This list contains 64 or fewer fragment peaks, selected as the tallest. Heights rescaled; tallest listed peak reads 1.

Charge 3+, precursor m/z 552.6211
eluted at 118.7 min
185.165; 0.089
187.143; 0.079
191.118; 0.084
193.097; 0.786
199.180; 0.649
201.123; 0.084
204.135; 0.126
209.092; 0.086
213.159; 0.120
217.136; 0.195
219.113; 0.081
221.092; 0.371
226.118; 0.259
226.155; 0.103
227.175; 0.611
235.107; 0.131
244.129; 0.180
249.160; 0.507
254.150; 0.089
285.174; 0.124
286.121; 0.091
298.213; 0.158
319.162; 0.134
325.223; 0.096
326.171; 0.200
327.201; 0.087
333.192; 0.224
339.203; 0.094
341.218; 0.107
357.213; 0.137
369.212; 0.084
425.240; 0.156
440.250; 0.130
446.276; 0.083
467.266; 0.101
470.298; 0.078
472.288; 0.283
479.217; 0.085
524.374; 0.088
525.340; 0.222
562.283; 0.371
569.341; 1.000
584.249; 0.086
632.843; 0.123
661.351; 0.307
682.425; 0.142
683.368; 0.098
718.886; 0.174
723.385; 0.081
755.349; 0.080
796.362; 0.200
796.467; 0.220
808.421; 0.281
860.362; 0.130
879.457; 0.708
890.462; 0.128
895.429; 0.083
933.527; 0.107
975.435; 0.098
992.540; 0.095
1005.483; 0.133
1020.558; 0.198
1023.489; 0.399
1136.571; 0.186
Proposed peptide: YLDKIGAGDNYLWK, probability 90%
Formula: C78H114N18O22
Calculated monoisotopic mass: 1654.8355 Da
Intensity explained: 14%
Backbone bonds with an ion: 7 of 13
Protein match: Zeta-carotene desaturase (CT1414, Q8KCK1)
Position in protein: 67-80
Interpreted peaks: a2+ at 249.160 | y9+ at 1023.489 | y2+ at 333.192 | y10+ at 1136.571 | y9-H2O+ at 1005.483 | y11++ at 632.843 | y7+ at 895.429 | y3+ at 446.276 | y5+ at 723.385
Another precursor seems to contribute: LLAFVGSVDGK (2+, m/z 553.32): y2+ at 204.135 | b2+ at 227.175 | b3+ at 298.213 | y3+ at 319.162 | y6+ at 562.283 | y7+ at 661.351 | y8+ at 808.421 | y9+ at 879.457 | y10+ at 992.540

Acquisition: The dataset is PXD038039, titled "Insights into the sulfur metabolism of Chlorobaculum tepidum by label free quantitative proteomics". Organism(s): Chlorobaculum tepidum TLS. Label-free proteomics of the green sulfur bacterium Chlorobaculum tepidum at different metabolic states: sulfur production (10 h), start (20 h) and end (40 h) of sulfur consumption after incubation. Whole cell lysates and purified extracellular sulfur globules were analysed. Experimental condition: material: whole cell lysate; time: 20 hours post incubation. Protein digestion was performed with trypsin. The peptide ions were fragmented by HCD.